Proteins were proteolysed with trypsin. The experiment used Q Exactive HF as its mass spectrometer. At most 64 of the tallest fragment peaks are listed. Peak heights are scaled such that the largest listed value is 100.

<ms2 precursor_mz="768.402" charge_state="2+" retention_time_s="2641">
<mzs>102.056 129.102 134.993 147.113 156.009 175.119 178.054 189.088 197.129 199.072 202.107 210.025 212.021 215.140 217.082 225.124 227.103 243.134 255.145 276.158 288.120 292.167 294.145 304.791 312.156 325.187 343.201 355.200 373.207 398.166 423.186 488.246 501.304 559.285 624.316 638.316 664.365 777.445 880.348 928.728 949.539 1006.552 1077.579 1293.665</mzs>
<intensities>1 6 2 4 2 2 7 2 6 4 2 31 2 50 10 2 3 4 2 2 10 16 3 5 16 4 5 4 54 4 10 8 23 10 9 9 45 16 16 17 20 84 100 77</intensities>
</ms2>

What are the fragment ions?
1077.579 = y10, 1006.552 = y9, 1293.665 = y12, 373.207 = y3, 215.140 = a2, 664.365 = y5, 501.304 = y4, 949.539 = y8, 292.167 = int(YK), 312.156 = b3-H2O, 777.445 = y6, 288.120 = int(SEA), 217.082 = int(SE), 129.102 = y1-H2O, 243.134 = b2, 147.113 = y1, 199.072 = int(SE-H2O), 355.200 = y3-H2O, 227.103 = int(PE), 276.158 = y2, 225.124 = b2-H2O, 189.088 = int(SE-CO), 102.056 = a1

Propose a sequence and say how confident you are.
EISEAGATLYKPEK
P(correct): 0.99

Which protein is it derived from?
3-dehydrosphinganine reductase (CHLRE_17g702750v5, A0A2K3CP34), residues 216 to 229.

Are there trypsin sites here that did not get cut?
None present.

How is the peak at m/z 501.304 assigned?
What appears at m/z 501.304 is y4, namely the last 4 residues (KPEK), charge 1+.

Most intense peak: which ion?
Ion: y10. m/z: 1077.579. Corresponds to the last 10 residues (AGATLYKPEK), charge 1+.